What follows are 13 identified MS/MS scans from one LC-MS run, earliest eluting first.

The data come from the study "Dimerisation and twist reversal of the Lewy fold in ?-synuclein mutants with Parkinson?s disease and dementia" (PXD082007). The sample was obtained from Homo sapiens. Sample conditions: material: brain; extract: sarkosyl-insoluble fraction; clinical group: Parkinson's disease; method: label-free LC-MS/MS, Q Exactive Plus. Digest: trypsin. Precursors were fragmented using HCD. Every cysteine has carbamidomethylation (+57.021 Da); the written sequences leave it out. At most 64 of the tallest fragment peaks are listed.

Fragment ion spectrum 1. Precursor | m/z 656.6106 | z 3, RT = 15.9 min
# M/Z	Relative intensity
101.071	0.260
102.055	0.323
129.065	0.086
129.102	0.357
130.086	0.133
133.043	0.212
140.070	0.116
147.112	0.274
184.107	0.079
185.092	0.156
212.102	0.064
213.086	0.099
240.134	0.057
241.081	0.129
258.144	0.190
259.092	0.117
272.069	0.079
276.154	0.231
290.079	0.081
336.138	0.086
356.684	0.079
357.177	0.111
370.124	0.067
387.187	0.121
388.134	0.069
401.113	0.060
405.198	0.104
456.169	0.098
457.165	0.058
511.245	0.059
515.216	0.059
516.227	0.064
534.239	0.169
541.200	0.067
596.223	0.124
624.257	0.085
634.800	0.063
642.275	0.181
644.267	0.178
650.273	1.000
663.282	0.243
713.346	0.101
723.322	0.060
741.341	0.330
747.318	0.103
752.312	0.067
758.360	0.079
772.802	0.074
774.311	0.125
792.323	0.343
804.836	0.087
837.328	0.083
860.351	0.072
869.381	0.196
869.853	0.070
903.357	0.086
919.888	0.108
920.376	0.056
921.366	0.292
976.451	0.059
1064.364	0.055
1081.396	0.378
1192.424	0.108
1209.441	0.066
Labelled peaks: 101.07 is a1, 102.06 is Imm-E, 129.10 is y1-18, 130.09 is y1-17, 133.04 is Imm-C(cam), 147.11 is y1, 212.10 is b2-18, 213.09 is b2-17, 241.08 is int. EE-18, 258.14 is y2-18, 259.09 is int. EE, 272.07 is int. CE-18, 276.15 is y2, 290.08 is int. CE, 370.12 is int. EEE-18, 387.19 is y3-18, 388.13 is int. EEE, 405.20 is y3, 456.17 is b4-18, 515.22 is b9-17(2+), 516.23 is y4-18, 534.24 is y4, 541.20 is y8(2+), 596.22 is y9-18(2+), 642.28 is b6-17, 650.27 is p-18(3+), 663.28 is y5, 741.34 is b7-17, 747.32 is y12(2+), 758.36 is b7, 772.80 is b13-18(2+), 774.31 is y6-18, 792.32 is y6, 804.84 is y13(2+), 837.33 is b14-18(2+), 860.35 is y14-18(2+), 903.36 is y7-18, 919.89 is y15(2+), 921.37 is y7, 1064.36 is y8-17, 1081.40 is y8, 1192.42 is y9-17
Top hit: QTEDKGVQCEEEEEEK via the M+1 peak (99%)
Matched intensity: 79%; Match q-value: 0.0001; Neutral mass: 1966.810 Da (M+1 peak)

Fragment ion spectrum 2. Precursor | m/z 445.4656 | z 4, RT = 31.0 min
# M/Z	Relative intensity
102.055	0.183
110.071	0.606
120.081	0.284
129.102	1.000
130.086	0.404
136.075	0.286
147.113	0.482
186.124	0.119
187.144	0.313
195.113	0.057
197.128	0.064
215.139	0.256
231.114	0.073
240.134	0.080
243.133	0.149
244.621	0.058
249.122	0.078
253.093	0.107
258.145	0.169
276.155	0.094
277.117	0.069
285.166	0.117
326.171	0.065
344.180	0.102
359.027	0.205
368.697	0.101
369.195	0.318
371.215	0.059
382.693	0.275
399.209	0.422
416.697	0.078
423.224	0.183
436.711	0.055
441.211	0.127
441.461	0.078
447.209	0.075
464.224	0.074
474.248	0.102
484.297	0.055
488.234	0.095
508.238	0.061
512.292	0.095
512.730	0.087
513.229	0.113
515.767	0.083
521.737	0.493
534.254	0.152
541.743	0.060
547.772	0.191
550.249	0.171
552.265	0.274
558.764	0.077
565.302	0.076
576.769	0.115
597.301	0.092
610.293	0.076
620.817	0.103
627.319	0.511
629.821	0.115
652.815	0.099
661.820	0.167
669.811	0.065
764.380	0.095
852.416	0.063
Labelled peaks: 102.06 is Imm-E, 110.07 is Imm-H, 120.08 is Imm-F, 129.10 is y1-18, 130.09 is y1-17, 136.08 is Imm-Y, 147.11 is y1, 186.12 is int. GK, 249.12 is int. EF-28, 253.09 is int. DH, 258.15 is y2-18, 276.16 is y2, 277.12 is int. EF, 285.17 is b2, 369.20 is y6(2+), 371.22 is a3, 382.69 is b6(2+), 399.21 is b3, 423.22 is y3, 441.21 is p-17(4+), 441.46 is p-17(4+) iso1, 464.22 is b7(2+), 484.30 is a4, 508.24 is y8(2+), 512.29 is b4, 512.73 is b8-18(2+), 513.23 is b8-17(2+), 521.74 is b8(2+), 534.25 is y4-18, 550.25 is b9(2+), 552.27 is y4, 576.77 is y9(2+), 610.29 is b5-17, 627.32 is b5, 669.81 is b11-18(2+), 764.38 is b6, 852.42 is y7
Top hit: RQNLDHYN(+0.98)GKEFEK (99%)
Matched intensity: 73%; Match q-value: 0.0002; Neutral mass: 1777.833 Da

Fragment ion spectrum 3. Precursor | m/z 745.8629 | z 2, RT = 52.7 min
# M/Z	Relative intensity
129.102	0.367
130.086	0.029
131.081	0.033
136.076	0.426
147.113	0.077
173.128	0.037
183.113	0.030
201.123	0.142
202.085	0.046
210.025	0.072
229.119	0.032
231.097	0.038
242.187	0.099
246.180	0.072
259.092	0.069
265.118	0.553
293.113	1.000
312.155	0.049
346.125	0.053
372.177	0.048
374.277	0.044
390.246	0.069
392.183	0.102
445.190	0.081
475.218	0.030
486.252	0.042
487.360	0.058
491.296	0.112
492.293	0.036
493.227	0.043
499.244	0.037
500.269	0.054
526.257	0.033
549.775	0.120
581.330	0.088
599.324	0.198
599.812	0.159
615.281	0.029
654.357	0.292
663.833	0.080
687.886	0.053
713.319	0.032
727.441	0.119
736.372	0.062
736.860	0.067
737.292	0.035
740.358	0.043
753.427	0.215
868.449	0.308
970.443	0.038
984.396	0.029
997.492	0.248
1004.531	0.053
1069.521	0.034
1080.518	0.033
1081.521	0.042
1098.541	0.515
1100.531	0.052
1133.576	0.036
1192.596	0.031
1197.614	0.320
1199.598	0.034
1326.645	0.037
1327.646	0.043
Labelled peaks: 129.10 is y1-18, 130.09 is y1-17, 136.08 is Imm-Y, 147.11 is y1, 173.13 is int. VT-28, 183.11 is int. VT-18, 201.12 is int. VT, 229.12 is int. EV, 231.10 is int. TE, 265.12 is a2, 293.11 is b2, 346.13 is int. TED, 390.25 is y3, 392.18 is b3, 445.19 is int. VTED, 475.22 is b4-18, 491.30 is y4, 493.23 is b4, 499.24 is y8(2+), 549.78 is y9(2+), 654.36 is y5, 663.83 is y11(2+), 736.86 is p-17(2+), 737.29 is b6, 753.43 is y6, 868.45 is y7, 997.49 is y8, 1080.52 is y9-18, 1081.52 is y9-17, 1098.54 is y9, 1197.61 is y10, 1326.65 is y11, 1327.65 is y11 iso1
Top hit: YEVTEDVYTSRK via the M+1 peak (99%)
Matched intensity: 75%; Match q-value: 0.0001; Neutral mass: 1489.711 Da (M+1 peak)

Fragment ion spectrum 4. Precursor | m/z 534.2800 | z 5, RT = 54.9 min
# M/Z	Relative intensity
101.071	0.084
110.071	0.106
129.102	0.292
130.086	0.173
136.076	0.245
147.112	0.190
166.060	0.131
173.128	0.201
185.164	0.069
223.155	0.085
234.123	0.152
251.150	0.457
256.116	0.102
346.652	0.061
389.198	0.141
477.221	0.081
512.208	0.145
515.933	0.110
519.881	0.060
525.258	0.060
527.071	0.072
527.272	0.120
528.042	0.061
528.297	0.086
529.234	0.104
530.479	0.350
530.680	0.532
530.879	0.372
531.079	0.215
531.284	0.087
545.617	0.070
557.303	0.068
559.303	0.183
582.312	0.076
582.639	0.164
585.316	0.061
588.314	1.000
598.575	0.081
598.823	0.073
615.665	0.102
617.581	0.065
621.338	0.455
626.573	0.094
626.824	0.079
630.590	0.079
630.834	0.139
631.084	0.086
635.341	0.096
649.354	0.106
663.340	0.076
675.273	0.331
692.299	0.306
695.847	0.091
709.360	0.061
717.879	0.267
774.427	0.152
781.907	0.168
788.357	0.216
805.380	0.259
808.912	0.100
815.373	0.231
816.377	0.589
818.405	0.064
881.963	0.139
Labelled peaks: 101.07 is a1, 110.07 is Imm-H, 129.10 is y1-18, 130.09 is y1-17, 136.08 is Imm-Y, 147.11 is y1, 256.12 is b4-18(2+), 346.65 is b5(2+), 512.21 is b4-17, 529.23 is b4, 530.48 is p-18(5+), 530.68 is p-17(5+), 530.88 is p-17(5+) iso1, 531.08 is p-17(5+) iso2, 531.28 is p-17(5+) iso3, 559.30 is y13(3+), 585.32 is y9(2+), 588.31 is y14(3+), 621.34 is y15(3+), 649.35 is y10(2+), 675.27 is b5-17, 692.30 is b5, 709.36 is y11-17(2+), 717.88 is y11(2+), 781.91 is y12(2+), 788.36 is b6-17, 805.38 is b6, 881.96 is y14(2+)
Top hit: QERDYLVSLQHQRQEQRPVEK via the M+1 peak (99%)
Matched intensity: 60%; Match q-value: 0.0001; Neutral mass: 2666.364 Da (M+1 peak)

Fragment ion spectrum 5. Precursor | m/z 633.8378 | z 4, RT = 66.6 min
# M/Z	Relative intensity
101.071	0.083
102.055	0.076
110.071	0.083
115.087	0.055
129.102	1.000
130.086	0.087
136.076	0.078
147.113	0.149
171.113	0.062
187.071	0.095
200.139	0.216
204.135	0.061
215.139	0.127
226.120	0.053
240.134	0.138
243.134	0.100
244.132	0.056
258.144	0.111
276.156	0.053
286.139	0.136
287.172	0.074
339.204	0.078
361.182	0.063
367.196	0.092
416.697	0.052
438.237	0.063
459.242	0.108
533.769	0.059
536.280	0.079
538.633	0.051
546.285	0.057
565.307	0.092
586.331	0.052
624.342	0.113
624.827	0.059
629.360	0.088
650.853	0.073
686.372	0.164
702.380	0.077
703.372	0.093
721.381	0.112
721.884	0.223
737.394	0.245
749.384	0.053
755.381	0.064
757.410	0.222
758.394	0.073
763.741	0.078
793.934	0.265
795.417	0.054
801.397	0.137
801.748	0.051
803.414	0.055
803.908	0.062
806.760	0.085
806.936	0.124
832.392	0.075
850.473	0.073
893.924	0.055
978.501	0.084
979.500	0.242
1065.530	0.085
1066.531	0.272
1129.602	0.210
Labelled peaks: 101.07 is Imm-Q, 102.06 is Imm-E, 129.10 is y1-18, 130.09 is y1-17, 147.11 is y1, 215.14 is a2, 243.13 is b2, 258.14 is y2-18, 276.16 is y2, 416.70 is b7(2+), 565.31 is y10(2+), 629.36 is y11(2+), 737.39 is y13(2+), 763.74 is y20(3+), 793.93 is y14(2+), 806.76 is y21(3+), 832.39 is b7, 850.47 is y15(2+), 979.50 is y17-17(2+), 1129.60 is y10
Top hit: IEKEGM(+15.99)QLISEKPETEAVVKEK via the M+1 peak (90%)
Matched intensity: 44%; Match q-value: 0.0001; Neutral mass: 2531.322 Da (M+1 peak)

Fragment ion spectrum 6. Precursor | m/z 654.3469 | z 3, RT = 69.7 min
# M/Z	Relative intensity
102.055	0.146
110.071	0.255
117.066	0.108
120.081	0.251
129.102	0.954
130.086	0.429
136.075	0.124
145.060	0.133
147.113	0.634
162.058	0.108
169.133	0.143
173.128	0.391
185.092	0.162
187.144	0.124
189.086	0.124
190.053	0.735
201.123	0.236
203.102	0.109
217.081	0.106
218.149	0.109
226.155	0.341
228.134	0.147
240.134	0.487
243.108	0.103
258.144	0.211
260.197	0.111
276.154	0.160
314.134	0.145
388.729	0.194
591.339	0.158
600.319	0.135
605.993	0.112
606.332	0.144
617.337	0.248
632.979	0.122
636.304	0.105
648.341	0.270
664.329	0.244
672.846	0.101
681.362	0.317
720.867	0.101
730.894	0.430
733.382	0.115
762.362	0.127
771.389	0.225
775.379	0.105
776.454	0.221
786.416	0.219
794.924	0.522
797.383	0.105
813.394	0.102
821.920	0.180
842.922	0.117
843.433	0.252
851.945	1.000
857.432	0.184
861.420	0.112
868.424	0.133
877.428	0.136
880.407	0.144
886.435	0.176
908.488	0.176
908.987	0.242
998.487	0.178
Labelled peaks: 102.06 is Imm-E, 117.07 is a2, 129.10 is y1-18, 130.09 is y1-17, 145.06 is b2, 147.11 is y1, 173.13 is int. SL-28, 185.09 is int. TT-18, 201.12 is int. SL, 203.10 is int. TT, 228.13 is int. LN, 240.13 is b3-18, 243.11 is int. NQ, 258.14 is b3, 260.20 is y2, 388.73 is y7(2+), 591.34 is y5, 605.99 is y15(3+), 606.33 is y15(3+) iso1, 617.34 is y10(2+), 648.34 is p-17(3+), 672.85 is y11-17(2+), 681.36 is y11(2+), 730.89 is y12(2+), 776.45 is y7, 786.42 is y13-17(2+), 794.92 is y13(2+), 843.43 is y14-17(2+), 851.95 is y14(2+), 908.49 is y15(2+), 908.99 is y15(2+) iso1
Top hit: GSLNQVQRWDGKETTIK via the M+1 peak (99%)
Matched intensity: 62%; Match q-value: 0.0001; Neutral mass: 1960.019 Da (M+1 peak)

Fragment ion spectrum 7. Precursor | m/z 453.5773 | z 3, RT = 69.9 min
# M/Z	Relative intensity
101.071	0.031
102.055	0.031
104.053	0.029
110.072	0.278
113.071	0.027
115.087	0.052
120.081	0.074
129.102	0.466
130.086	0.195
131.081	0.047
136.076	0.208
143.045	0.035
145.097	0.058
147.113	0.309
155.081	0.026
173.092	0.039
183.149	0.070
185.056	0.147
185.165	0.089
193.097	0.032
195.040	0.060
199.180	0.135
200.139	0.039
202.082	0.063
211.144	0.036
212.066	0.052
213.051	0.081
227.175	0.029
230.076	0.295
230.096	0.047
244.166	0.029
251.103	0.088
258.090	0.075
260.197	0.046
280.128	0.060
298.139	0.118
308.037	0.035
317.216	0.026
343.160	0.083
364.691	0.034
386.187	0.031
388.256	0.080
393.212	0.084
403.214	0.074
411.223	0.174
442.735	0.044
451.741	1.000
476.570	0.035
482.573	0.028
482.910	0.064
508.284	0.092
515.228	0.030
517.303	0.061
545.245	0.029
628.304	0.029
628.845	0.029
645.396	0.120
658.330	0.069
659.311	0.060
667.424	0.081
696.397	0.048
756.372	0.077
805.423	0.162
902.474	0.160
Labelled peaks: 102.06 is Imm-E, 129.10 is y1-18, 130.09 is y1-17, 147.11 is y1, 183.15 is int. IP-28, 199.18 is int. LI-28, 202.08 is a2, 211.14 is int. IP, 212.07 is b2-18, 213.05 is b2-17, 227.18 is int. LI, 230.08 is b2, 230.10 is int. PC-28, 258.09 is int. PC, 260.20 is y2, 317.22 is y3, 343.16 is b3, 386.19 is int. PCK, 388.26 is y4, 403.21 is y7(2+), 442.74 is y8-18(2+), 451.74 is y8(2+), 508.28 is y9(2+), 515.23 is int. PCKE, 517.30 is y5, 645.40 is y6, 805.42 is y7, 902.47 is y8
Top hit: DNLIPCKEAGLK via the M+1 peak (99%)
Matched intensity: 61%; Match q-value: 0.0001; Neutral mass: 1357.710 Da (M+1 peak)

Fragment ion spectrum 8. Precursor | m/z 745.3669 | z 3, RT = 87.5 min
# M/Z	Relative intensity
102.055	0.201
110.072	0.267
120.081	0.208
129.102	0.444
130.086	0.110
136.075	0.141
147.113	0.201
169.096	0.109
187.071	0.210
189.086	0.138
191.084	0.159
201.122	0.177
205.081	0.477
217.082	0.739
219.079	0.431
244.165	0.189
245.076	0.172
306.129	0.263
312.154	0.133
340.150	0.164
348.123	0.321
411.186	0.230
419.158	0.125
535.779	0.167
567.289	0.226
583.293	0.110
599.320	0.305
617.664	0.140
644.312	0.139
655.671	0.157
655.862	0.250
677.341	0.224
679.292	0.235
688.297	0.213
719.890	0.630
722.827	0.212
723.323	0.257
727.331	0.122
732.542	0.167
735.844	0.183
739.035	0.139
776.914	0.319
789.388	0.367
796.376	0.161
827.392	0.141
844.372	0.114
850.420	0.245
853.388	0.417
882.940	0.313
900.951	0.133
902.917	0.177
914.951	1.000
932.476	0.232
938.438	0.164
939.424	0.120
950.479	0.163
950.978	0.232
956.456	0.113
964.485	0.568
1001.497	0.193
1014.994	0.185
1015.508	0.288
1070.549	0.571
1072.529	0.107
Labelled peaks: 102.06 is Imm-E, 187.07 is y2-18, 205.08 is y2, 306.13 is y3, 567.29 is b6-17, 599.32 is b11(2+), 655.86 is b12(2+), 719.89 is b13(2+), 739.04 is p-18(3+), 776.91 is b14(2+), 914.95 is b16(2+), 964.49 is b17(2+), 1072.53 is b19(2+)
Top hit: AAARDVTLENRLQNM(+15.99)EVTDA via the M+1 peak (90%)
Matched intensity: 30%; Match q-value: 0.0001; Neutral mass: 2233.079 Da (M+1 peak)

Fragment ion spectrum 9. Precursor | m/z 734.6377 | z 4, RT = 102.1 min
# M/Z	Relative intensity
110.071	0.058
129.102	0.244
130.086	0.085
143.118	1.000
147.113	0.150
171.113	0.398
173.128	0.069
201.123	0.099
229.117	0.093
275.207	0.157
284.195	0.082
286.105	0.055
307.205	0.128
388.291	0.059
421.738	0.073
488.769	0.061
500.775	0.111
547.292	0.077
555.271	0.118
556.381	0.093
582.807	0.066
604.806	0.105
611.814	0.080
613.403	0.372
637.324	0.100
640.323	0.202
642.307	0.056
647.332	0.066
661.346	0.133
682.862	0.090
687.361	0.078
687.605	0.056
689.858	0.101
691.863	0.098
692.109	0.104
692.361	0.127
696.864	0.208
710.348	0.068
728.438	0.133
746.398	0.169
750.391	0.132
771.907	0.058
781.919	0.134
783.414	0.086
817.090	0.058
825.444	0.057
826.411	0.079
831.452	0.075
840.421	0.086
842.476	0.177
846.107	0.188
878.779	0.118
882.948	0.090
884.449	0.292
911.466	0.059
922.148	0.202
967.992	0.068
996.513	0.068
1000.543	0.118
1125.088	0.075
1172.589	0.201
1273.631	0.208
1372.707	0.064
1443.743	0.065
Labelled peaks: 110.07 is Imm-H, 129.10 is y1-18, 130.09 is y1-17, 143.12 is a2, 147.11 is y1, 171.11 is b2, 173.13 is int. TV-28, 201.12 is int. TV, 229.12 is int. ID, 275.21 is y2, 284.20 is b3, 307.21 is y6(2+), 388.29 is y3, 421.74 is y8(2+), 500.78 is y10(2+), 556.38 is y5, 613.40 is y6, 637.32 is y13(2+), 647.33 is b12(2+), 691.86 is y27(4+), 692.11 is y27(4+) iso1, 692.36 is y27(4+) iso2, 696.86 is b13(2+), 746.40 is b14(2+), 750.39 is y22(3+), 771.91 is y16(2+), 781.92 is b15(2+), 783.41 is y23(3+), 817.09 is y24(3+), 825.44 is y8-17, 831.45 is b16(2+), 842.48 is y8, 846.11 is y25(3+), 884.45 is y26(3+), 922.15 is y27(3+), 967.99 is b19(2+), 996.51 is b20(2+), 1000.54 is y10, 1125.09 is y22(2+), 1172.59 is y12, 1273.63 is y13, 1372.71 is y14, 1443.74 is y15
Top hit: GIIDSTVGEHRQVVAVTGDGTNDGPALKK via the M+1 peak (99%)
Matched intensity: 77%; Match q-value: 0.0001; Neutral mass: 2934.522 Da (M+1 peak)

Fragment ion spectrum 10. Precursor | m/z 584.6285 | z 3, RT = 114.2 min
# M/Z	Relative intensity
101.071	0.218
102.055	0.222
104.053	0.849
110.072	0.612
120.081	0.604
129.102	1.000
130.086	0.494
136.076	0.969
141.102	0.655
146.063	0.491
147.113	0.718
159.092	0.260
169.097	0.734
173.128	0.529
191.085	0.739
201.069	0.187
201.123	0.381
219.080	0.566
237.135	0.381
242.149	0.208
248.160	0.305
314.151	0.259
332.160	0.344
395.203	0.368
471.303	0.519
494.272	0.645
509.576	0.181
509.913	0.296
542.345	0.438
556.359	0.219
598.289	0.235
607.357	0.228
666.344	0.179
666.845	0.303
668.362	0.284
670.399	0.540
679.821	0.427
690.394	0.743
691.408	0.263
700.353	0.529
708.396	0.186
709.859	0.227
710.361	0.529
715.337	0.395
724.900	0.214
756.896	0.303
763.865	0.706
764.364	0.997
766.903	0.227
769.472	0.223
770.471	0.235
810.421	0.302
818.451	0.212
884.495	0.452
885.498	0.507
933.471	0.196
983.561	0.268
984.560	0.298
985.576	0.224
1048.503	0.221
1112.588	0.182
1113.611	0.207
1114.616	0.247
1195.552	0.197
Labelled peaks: 101.07 is Imm-Q, 102.06 is Imm-E, 104.05 is Imm-M, 129.10 is y1-18, 130.09 is y1-17, 147.11 is y1, 191.09 is a2, 201.07 is b2-18, 201.12 is y2-17, 219.08 is b2, 314.15 is b3-18, 332.16 is b3, 471.30 is y4, 542.35 is y5, 670.40 is y6, 700.35 is y13-18(2+), 756.90 is y14-18(2+), 769.47 is y7, 770.47 is y7 iso1, 884.50 is y8, 885.50 is y8 iso1, 983.56 is y9, 984.56 is y9 iso1
Top hit: MSLSSMEVDVQAPRAK via the M+3 peak (99%)
Matched intensity: 40%; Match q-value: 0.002; Neutral mass: 1750.864 Da (M+3 peak)

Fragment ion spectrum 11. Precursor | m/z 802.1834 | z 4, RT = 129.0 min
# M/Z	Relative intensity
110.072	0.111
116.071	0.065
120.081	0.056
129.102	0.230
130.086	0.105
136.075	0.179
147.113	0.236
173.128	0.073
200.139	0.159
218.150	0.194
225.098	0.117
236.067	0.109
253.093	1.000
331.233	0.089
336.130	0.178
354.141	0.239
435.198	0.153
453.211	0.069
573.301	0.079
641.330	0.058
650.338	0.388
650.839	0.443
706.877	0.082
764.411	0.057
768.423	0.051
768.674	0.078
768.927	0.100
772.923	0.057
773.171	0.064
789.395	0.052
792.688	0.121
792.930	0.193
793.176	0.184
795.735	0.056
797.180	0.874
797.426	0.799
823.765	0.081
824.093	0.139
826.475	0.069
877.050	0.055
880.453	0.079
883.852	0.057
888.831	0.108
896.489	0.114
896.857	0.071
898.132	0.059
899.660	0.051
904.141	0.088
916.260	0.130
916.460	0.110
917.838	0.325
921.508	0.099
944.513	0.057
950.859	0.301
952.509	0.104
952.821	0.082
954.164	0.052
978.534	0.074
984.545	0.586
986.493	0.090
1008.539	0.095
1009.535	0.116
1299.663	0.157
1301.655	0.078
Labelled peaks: 110.07 is Imm-H, 129.10 is y1-18, 130.09 is y1-17, 136.08 is Imm-Y, 147.11 is y1, 200.14 is y2-18, 218.15 is y2, 225.10 is a2, 253.09 is b2, 331.23 is y3, 336.13 is b3-18, 354.14 is b3, 435.20 is b4-18, 453.21 is b4, 573.30 is y11(2+), 641.33 is y13-18(2+), 650.34 is y13(2+), 650.84 is y13(2+) iso1, 706.88 is y14(2+), 797.18 is p-17(4+), 797.43 is p-17(4+) iso1, 921.51 is y9, 952.51 is b19(2+), 1008.54 is y10, 1009.54 is y10 iso1, 1299.66 is y13
Top hit: DHTVSGNGLGIRIVGGKEIPGHSGEIGAYIAK via the M+3 peak (90%)
Matched intensity: 60%; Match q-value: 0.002; Neutral mass: 3204.704 Da (M+3 peak)

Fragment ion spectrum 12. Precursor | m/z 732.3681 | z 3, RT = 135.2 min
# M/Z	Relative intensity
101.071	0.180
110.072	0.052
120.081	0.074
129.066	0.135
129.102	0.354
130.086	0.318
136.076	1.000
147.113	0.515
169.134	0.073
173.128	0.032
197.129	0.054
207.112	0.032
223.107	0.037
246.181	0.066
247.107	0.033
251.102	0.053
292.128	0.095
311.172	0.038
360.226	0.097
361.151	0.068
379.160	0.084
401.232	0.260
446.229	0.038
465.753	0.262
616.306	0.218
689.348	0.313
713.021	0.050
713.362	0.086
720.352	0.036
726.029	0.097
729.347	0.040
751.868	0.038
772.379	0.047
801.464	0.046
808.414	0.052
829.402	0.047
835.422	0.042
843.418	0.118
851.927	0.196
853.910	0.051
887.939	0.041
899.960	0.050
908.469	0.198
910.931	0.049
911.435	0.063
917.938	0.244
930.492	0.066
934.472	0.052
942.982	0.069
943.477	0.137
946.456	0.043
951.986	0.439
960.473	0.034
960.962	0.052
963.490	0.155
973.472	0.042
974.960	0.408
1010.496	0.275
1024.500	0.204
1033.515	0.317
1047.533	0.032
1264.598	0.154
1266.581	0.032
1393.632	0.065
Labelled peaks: 101.07 is a2, 129.07 is b2, 129.10 is y1-18, 130.09 is y1-17, 136.08 is Imm-Y, 147.11 is y1, 223.11 is int. YS-28, 246.18 is y2, 251.10 is int. YS, 292.13 is b3, 360.23 is y3, 361.15 is b4-18, 379.16 is b4, 401.23 is y7(2+), 465.75 is y8(2+), 616.31 is y10(2+), 689.35 is y17(3+), 713.02 is y18(3+), 713.36 is y18(3+) iso1, 726.03 is p-18(3+), 751.87 is y12(2+), 801.46 is y7, 808.41 is y13(2+), 843.42 is y14-17(2+), 851.93 is y14(2+), 899.96 is y15-17(2+), 908.47 is y15(2+), 917.94 is b16(2+), 930.49 is y8, 942.98 is y16-18(2+), 943.48 is y16-17(2+), 946.46 is b9-17, 951.99 is y16(2+), 963.49 is b9, 974.96 is b17(2+), 1024.50 is b18(2+), 1033.52 is y17(2+), 1264.60 is b11, 1393.63 is b12
Top hit: GAYSLSIRDWDEIRGDNVK via the M+1 peak (99%)
Matched intensity: 84%; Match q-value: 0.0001; Neutral mass: 2194.082 Da (M+1 peak)

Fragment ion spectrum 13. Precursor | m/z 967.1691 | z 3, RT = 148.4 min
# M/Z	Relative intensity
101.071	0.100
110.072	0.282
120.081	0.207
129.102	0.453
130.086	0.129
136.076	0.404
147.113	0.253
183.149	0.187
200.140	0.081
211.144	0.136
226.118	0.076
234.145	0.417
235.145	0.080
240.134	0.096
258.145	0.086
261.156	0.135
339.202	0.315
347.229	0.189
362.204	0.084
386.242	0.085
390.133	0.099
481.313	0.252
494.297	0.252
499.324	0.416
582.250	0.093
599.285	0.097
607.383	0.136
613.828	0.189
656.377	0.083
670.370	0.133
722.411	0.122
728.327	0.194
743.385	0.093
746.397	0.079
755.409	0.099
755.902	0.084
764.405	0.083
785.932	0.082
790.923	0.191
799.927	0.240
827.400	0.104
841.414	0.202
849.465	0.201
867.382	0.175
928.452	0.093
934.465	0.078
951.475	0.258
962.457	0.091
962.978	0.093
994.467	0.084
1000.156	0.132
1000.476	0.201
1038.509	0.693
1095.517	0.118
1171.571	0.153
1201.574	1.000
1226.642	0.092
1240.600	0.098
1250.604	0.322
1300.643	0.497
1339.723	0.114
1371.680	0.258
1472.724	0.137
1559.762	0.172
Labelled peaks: 101.07 is Imm-Q, 120.08 is Imm-F, 129.10 is y1-18, 130.09 is y1-17, 136.08 is Imm-Y, 147.11 is y1, 183.15 is int. IP-28, 211.14 is int. IP, 234.15 is y2, 240.13 is b2-18, 258.15 is b2, 339.20 is int. PLQ, 347.23 is y3, 386.24 is b3, 390.13 is int. MEE, 481.31 is b4-18, 494.30 is y4, 499.32 is b4, 599.29 is int. PLQME, 607.38 is y5, 613.83 is b10(2+), 670.37 is b11(2+), 722.41 is y6, 728.33 is int. PLQMEE, 755.41 is b13-18(2+), 755.90 is b13-17(2+), 764.41 is b13(2+), 790.92 is b14-18(2+), 799.93 is b14(2+), 849.47 is b15(2+), 951.48 is y8, 1038.51 is y9, 1095.52 is y19(2+), 1201.57 is y10, 1226.64 is b10, 1300.64 is y11, 1339.72 is b11, 1371.68 is y12, 1472.72 is y13, 1559.76 is y14
Top hit: KEKIPLQMEELSTAVYSNDDLFISK via the M+1 peak (99%)
Matched intensity: 75%; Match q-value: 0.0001; Neutral mass: 2898.485 Da (M+1 peak)